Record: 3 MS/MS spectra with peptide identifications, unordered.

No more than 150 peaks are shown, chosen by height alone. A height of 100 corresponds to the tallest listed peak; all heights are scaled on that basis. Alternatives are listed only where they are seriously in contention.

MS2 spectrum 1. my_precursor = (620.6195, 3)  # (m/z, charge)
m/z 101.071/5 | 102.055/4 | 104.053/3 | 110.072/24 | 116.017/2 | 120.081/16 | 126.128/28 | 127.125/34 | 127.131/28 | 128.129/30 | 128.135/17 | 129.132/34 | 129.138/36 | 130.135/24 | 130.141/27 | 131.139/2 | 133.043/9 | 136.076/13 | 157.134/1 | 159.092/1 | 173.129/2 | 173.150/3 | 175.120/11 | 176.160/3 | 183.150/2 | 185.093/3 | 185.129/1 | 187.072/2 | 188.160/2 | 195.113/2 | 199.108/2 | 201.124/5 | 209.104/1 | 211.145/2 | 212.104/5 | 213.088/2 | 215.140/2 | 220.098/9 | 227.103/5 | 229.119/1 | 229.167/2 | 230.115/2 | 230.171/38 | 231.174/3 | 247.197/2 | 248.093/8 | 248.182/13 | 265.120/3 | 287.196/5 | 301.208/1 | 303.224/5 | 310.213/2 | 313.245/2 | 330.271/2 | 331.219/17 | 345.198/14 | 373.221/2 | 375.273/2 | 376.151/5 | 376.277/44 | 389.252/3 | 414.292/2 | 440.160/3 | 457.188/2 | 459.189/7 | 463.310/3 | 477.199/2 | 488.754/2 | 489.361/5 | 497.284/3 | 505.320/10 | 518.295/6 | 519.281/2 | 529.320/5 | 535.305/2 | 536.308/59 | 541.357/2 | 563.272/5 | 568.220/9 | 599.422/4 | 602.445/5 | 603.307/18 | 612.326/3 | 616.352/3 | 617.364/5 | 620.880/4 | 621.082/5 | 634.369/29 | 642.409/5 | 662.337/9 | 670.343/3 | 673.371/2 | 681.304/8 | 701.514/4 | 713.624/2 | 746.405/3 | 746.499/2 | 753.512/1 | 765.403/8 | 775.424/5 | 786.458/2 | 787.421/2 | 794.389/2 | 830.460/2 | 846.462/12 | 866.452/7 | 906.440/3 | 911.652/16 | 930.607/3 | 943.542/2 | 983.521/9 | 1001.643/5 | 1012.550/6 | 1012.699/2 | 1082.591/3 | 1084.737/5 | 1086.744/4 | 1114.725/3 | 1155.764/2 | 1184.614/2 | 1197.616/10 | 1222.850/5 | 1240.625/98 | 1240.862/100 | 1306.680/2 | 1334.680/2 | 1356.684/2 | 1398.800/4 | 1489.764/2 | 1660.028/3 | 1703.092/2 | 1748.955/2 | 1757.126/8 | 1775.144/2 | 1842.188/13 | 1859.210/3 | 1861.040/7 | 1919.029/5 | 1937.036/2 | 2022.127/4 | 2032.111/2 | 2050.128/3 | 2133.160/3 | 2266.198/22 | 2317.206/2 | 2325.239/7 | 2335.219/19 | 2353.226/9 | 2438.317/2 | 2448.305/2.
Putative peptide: (ac)-MEHQLLC(cam)C(cam)EVETIR (prob. 0.90)
Annotation:
imm(Q)	101.071
imm(E)	102.055
imm(M)	104.053
imm(H)	110.072
reporter ion	126.128
reporter ion	127.125
reporter ion	127.131
reporter ion	128.129
reporter ion	128.135
reporter ion	129.132
reporter ion	129.138
reporter ion	130.135
reporter ion	130.141
reporter ion	131.139
imm(C(cam))	133.043
y1	175.120
y3	389.252
b3	440.160
y4	518.295
b4	568.220
y5	617.364
b5	681.304
y6	746.405
b6	794.389
y7	906.440

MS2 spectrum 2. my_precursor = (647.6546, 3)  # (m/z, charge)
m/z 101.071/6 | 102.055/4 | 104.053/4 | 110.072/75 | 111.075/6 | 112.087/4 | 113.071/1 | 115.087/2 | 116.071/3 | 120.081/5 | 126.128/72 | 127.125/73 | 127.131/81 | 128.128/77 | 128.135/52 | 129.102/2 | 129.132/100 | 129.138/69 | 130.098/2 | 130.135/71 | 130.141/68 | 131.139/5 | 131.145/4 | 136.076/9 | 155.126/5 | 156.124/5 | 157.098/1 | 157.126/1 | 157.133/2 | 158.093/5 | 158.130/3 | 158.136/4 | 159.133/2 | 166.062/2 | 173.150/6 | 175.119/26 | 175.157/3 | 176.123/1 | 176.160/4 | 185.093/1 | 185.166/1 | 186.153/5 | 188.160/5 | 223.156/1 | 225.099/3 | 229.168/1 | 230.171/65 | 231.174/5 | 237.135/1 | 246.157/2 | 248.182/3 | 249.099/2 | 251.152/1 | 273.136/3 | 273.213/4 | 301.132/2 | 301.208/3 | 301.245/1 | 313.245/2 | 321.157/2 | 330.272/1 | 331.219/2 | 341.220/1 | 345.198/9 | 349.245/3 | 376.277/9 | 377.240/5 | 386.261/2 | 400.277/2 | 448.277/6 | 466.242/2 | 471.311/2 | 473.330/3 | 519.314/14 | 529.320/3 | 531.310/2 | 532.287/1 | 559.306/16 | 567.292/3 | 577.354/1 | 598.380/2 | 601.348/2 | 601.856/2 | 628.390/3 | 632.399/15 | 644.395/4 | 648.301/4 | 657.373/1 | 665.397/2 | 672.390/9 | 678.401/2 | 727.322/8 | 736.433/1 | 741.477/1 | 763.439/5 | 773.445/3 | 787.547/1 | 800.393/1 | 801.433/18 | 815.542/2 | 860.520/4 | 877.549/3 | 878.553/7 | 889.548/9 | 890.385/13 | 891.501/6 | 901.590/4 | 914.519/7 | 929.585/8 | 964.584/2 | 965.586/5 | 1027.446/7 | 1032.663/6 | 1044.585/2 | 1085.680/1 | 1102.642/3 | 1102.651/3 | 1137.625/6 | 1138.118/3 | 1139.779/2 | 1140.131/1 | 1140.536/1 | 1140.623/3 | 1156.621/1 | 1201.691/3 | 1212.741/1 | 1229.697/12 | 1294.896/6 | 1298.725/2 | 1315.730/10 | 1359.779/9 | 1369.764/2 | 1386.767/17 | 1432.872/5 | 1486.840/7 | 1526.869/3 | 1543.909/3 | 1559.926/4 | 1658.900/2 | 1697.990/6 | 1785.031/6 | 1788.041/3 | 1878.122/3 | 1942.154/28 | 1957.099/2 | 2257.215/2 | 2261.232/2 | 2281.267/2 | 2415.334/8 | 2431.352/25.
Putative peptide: (tmt)-TNNIELHYC(cam)TGAYR (prob. 0.99)
Annotation:
imm(E)	102.055
imm(H)	110.072
imm(H) 13C	111.075
imm(R-NH3)	112.087
reporter ion	126.128
reporter ion	127.125
reporter ion	127.131
reporter ion	128.128
reporter ion	128.135
reporter ion	129.132
reporter ion	129.138
reporter ion	130.135
reporter ion	130.141
reporter ion	131.139
reporter ion	131.145
imm(Y)	136.076
y1-NH3	158.093
y1	175.119
y1 13C	176.123
cleaved tag	230.171
cleaved tag 13C	231.174
y2-NH3	321.157
b1	331.219
y4	466.242
a3	531.310
b3	559.306
y5	567.292
a4	644.395
b4	672.390
y6	727.322
b5	801.433
y7	890.385
b6	914.519
y8	1027.446
y9	1140.536

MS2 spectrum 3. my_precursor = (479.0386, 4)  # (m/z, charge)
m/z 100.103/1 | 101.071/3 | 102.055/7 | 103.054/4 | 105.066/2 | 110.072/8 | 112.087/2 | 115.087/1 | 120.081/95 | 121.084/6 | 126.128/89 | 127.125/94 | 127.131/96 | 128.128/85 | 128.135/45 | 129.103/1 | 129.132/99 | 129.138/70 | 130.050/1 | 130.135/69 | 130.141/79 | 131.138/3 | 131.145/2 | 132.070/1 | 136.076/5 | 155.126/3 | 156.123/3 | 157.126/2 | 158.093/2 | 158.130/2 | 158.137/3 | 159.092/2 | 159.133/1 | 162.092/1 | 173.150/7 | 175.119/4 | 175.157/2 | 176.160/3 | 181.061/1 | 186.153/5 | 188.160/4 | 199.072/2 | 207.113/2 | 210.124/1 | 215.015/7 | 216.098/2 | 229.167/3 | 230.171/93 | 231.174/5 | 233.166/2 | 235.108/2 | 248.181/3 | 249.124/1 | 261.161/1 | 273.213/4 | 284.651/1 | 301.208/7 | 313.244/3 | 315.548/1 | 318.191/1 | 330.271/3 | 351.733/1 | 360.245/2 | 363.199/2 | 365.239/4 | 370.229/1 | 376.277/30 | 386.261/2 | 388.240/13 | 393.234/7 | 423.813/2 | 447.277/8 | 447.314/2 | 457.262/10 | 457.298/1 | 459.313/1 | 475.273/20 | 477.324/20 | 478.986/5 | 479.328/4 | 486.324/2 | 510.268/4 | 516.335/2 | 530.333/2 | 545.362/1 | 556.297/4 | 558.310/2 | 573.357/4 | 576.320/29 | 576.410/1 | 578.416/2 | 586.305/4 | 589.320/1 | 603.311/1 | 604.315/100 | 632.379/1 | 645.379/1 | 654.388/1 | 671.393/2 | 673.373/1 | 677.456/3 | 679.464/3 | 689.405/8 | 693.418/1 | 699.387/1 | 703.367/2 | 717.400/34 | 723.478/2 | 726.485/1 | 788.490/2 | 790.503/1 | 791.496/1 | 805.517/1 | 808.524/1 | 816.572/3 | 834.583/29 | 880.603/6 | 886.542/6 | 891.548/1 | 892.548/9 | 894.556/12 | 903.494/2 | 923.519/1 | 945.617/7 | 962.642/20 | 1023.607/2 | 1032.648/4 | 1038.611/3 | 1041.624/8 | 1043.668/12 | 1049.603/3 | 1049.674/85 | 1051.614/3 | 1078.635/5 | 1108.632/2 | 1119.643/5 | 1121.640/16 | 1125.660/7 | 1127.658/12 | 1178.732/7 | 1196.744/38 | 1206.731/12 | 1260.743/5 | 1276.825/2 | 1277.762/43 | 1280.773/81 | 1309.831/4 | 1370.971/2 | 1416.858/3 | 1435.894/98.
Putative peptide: (tmt)-ASSELFSQK(tmt)TK(tmt) (prob. 0.99)
Annotation:
imm(Q)	101.071
imm(E)	102.055
imm(F)	120.081
imm(F) 13C	121.084
reporter ion	126.128
reporter ion	127.125
reporter ion	127.131
reporter ion	128.128
reporter ion	128.135
reporter ion	129.132
reporter ion	129.138
reporter ion	130.135
reporter ion	130.141
reporter ion	131.138
reporter ion	131.145
int. FS-CO	207.113
int. SQ	216.098
cleaved tag	230.171
cleaved tag 13C	231.174
int. LF-CO	233.166
int. FS	235.108
int. LF	261.161
a1	273.213
b1	301.208
a2	360.245
b2-H2O	370.229
y1	376.277
b2	388.240
a3	447.277
b3-H2O	457.262
y2-H2O	459.313
b3	475.273
y2	477.324
int. QK(tmt)	486.324
y5-H2O^2	516.335
int. SQK(tmt)	573.357
a4	576.320
b4-H2O	586.305
b4	604.315
a5	689.405
b5-H2O	699.387
b5	717.400
y3-H2O	816.572
y3	834.583
y4-NH3	945.617
y4	962.642
y5-NH3	1032.648
y5	1049.674
y6-H2O	1178.732
y6	1196.744
y7	1309.831

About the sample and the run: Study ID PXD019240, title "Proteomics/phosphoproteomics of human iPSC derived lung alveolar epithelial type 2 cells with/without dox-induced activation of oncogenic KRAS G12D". Taxon: Homo sapiens. The proteins had been digested by trypsin. Recorded on Q Exactive HF-X. Peaks come from MaxQuant's processed lists, in which most multiply charged fragments are given as 1+.